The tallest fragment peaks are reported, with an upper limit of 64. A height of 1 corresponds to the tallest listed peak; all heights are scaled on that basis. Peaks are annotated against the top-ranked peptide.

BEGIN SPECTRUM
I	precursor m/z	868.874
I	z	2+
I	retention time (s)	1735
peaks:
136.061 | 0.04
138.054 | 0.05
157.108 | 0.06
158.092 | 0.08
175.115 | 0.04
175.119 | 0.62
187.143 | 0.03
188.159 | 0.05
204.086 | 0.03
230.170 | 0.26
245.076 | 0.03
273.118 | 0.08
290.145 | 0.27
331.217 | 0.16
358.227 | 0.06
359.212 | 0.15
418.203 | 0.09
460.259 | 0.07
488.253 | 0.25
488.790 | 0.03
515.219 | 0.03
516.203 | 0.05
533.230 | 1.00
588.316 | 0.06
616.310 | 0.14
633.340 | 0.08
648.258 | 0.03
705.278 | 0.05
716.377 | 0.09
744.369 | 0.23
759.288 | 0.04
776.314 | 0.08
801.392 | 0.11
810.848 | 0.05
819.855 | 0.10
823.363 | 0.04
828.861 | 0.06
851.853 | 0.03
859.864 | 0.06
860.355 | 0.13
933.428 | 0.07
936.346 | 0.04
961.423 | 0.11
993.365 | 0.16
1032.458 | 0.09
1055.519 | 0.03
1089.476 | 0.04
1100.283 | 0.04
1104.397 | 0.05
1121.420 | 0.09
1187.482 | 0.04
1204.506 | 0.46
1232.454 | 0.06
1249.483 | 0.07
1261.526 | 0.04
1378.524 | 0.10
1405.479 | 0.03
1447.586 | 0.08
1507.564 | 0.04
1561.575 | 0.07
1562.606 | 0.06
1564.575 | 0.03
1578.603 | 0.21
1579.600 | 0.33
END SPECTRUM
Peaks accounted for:
y1 +R	175.12
y2 +D	290.15
y5 +GGE	533.23
y6 +D	648.26
y7 +G	705.28
y8 +A	776.31
y9 +C[Carbamidomethyl]	936.35
y10 +G	993.37
y11 +Q	1121.42
y12 +Q	1249.48
y13 +E	1378.52
b1 +[TMT6plex]-E	359.21
b2 +E	488.25
b3 +Q	616.31
b4 +Q	744.37
b5 +G	801.39
b6 +C[Carbamidomethyl]	961.42
b7 +A	1032.46
b8 +G	1089.48
b9 +D	1204.51
b10 +G	1261.53
b12 +GE	1447.59
b13 +D	1562.61
y1-H2O	157.11
y1-NH3	158.09
y2-NH3	273.12
y5-H2O	515.22
y5-NH3	516.20
y8-NH3	759.29
y11-NH3	1104.40
y12-NH3	1232.45
b9-NH3	1187.48
a1	331.22
a2	460.26
a3	588.32
a4	716.38
a6	933.43
p-H2O^2	859.86
p-NH3^2	860.36
internal-ED	245.08
whole tag	230.17
Leading candidate: [TMT6plex]-EEQQGC[Carbamidomethyl]AGDGGEDR
Certainty: 0.99
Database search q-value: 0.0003
Protein match: Speckle targeted PIP5K1A-regulated poly(A) polymerase (TUT1, Q9H6E5)
Protein's organism: Homo sapiens
Measured neutral mass: 1735.733 Da

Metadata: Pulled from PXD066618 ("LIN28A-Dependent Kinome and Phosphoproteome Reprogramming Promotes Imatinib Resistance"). The sample originates from Homo sapiens. Conditions of this sample: material: cells; medium: IMDM with GlutaMAX and 10% fetal bovine serum; extract: pSer/pThr phosphopeptides (Ti4+-IMAC). Proteins were proteolysed with trypsin. The peptide ions were fragmented by HCD; the mass spectrometer was Q Exactive Plus.